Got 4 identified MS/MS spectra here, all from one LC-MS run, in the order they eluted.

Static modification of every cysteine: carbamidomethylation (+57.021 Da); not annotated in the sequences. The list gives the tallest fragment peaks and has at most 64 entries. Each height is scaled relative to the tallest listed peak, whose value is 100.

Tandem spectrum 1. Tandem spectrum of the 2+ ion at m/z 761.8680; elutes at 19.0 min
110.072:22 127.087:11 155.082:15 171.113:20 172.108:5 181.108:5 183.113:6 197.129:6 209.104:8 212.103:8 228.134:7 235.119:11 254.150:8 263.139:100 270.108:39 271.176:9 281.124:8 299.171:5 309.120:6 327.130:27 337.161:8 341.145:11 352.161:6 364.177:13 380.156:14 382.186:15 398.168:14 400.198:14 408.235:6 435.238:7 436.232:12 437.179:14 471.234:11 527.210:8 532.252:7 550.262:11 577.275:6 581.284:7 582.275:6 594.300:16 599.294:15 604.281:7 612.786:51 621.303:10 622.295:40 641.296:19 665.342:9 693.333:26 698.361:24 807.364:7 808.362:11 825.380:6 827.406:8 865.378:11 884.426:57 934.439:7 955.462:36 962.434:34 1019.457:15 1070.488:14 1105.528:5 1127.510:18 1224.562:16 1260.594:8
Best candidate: LGAGPGDAGEVQAHPF (very strong)
What each peak is: 263.139: y2 | 400.198: y3 | 471.234: y4 | 599.294: y5 | 698.361: y6 | 827.406: y7 | 884.426: y8 | 955.462: y9 | 1070.488: y10 | 1127.510: y11 | 1224.562: y12 | 612.786: y12++ | 641.296: y13++ | 171.113: b2 | 299.171: b4 | 825.380: b10 | 1260.594: b14 | 382.186: y3-H2O | 435.238: b6-H2O | 550.262: b7-H2O | 621.303: b8-H2O | 807.364: b10-H2O | 1105.528: b13-H2O | 622.295: b14-NH3++ | 271.176: a4 | 127.087: internal-GP-CO | 155.082: internal-GP | 181.108: internal-AH-CO | 209.104: internal-AH | 212.103: internal-GPG | 228.134: internal-VQ | 235.119: internal-HP | 270.108: internal-PGD | 327.130: internal-GPGD | 337.161: internal-QAH | 341.145: internal-PGDA | 398.168: internal-PGDAG | 436.232: internal-VQAH | 527.210: internal-PGDAGE | 110.072: immonium H

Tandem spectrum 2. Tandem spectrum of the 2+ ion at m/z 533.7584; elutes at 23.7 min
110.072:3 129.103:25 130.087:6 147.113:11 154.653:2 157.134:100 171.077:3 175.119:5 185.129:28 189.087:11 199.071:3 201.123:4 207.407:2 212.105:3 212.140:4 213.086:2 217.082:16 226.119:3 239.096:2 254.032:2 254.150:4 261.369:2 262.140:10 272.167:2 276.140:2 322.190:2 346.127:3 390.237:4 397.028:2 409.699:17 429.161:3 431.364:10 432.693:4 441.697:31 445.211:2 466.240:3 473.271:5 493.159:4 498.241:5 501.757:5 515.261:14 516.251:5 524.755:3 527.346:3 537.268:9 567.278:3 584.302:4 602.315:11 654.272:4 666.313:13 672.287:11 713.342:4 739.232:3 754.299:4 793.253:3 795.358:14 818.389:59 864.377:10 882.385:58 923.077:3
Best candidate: ALSEEM(+15.99)KDK (very strong)
What each peak is: 147.113: y1 | 262.140: y2 | 390.237: y3 | 537.268: y4 | 666.313: y5 | 795.358: y6 | 882.385: y7 | 441.697: y7++ | 498.241: y8++ | 185.129: b2 | 129.103: y1-H2O | 130.087: y1-NH3 | 473.271: y4-CH4SO | 602.315: y5-CH4SO | 818.389: y7-CH4SO | 864.377: y7-H2O | 409.699: y7-CH4SO++ | 432.693: y7-H2O++ | 466.240: y8-CH4SO++ | 254.150: b3-H2O | 157.134: a2 | 501.757: p-CH4SO++ | 524.755: p-H2O++ | 189.087: internal-SE-CO | 199.071: internal-SE-H2O | 201.123: internal-LS | 217.082: internal-SE | 276.140: internal-M(+15.99)K | 346.127: internal-SEE | 493.159: internal-SEEM(+15.99)

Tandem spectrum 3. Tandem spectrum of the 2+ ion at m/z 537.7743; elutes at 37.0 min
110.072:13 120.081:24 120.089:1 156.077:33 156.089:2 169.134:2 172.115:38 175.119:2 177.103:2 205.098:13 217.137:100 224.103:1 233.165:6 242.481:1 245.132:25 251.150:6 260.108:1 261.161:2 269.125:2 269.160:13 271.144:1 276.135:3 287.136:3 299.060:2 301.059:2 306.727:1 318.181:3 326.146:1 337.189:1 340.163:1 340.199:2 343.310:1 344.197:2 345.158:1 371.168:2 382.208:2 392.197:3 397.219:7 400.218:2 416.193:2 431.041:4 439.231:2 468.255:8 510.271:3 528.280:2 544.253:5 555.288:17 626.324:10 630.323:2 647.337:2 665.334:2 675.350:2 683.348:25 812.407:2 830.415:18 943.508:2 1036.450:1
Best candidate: MLFGASAGALH (very strong)
What each peak is: 156.077: y1 | 269.160: y2 | 340.199: y3 | 397.219: y4 | 468.255: y5 | 555.288: y6 | 626.324: y7 | 683.348: y8 | 830.415: y9 | 943.508: y10 | 245.132: b2 | 392.197: b3 | 251.150: y2-H2O | 665.334: y8-H2O | 812.407: y9-H2O | 217.137: a2 | 177.103: internal-FG-CO | 205.098: internal-FG | 233.165: internal-LF-CO | 261.161: internal-LF | 276.135: internal-FGA | 287.136: internal-GASA | 318.181: internal-LFG | 110.072: immonium H | 120.081: immonium F

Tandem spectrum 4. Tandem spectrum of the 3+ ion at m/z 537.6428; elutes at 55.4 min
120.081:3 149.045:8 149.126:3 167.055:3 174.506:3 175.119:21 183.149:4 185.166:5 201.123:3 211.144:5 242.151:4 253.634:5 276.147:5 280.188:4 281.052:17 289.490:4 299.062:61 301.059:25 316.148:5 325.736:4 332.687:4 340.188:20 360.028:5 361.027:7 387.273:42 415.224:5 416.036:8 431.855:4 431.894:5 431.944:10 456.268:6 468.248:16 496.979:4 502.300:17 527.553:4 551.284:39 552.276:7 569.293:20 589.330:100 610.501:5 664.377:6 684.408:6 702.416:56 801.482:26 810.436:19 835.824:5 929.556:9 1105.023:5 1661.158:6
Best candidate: PLEQTLQVLSDLVR (very strong)
What each peak is: 175.119: y1 | 387.273: y3 | 502.300: y4 | 589.330: y5 | 702.416: y6 | 801.482: y7 | 929.556: y8 | 211.144: b2 | 340.188: b3 | 468.248: b4 | 569.293: b5 | 810.436: b7 | 684.408: y6-H2O | 456.268: y8-H2O++ | 551.284: b5-H2O | 552.276: b5-NH3 | 664.377: b6-H2O | 183.149: a2 | 201.123: internal-LS | 242.151: internal-LQ | 316.148: internal-LSD

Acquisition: Taxonomy: Homo sapiens. For these spectra the fragmentation method was HCD.